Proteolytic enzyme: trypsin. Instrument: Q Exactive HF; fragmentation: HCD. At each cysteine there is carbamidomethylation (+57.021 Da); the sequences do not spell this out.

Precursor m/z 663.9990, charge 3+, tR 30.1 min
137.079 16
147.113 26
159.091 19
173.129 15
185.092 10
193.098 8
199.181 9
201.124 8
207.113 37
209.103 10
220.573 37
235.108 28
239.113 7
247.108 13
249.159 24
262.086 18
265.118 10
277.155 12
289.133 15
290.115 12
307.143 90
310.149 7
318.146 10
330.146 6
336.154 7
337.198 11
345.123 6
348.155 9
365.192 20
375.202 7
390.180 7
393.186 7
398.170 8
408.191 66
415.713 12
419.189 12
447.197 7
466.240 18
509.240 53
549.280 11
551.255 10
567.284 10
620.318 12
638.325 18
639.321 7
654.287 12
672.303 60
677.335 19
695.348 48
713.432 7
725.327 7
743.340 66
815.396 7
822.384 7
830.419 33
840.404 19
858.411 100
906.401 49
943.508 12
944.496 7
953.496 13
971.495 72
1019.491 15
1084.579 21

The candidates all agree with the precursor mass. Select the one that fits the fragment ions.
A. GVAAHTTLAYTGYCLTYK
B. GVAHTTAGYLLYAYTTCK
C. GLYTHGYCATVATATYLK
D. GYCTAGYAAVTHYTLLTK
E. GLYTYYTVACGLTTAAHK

B. Matching b and y ions: 2 for A, 16 for B, 1 for C, 1 for D and 1 for E.

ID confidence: 99%
Fragment matches:
147.11: y1
207.11: YA-CO internal
209.10: AH internal
235.11: YA internal
239.11: HT internal
247.11: YT-H2O internal
249.16: YL-CO internal
262.09: TC internal
265.12: YT internal
277.16: YL internal
289.13: y2-H2O
290.12: y2-NH3
307.14: y2
310.15: AHT internal
318.15: AYT-H2O internal
336.15: AYT internal
337.20: a4
365.19: b4
390.18: y3-H2O
398.17: YAY internal
408.19: y3
466.24: b5
509.24: y4
549.28: b6-H2O
567.28: b6
620.32: b7-H2O
638.33: b7
639.32: y10-H2O++
654.29: y5-H2O
672.30: y5
677.34: b8-H2O
695.35: b8
725.33: y6-H2O
743.34: y6
830.42: a9
840.40: b9-H2O
858.41: b9
906.40: y7
971.50: b10
1019.49: y8
1084.58: b11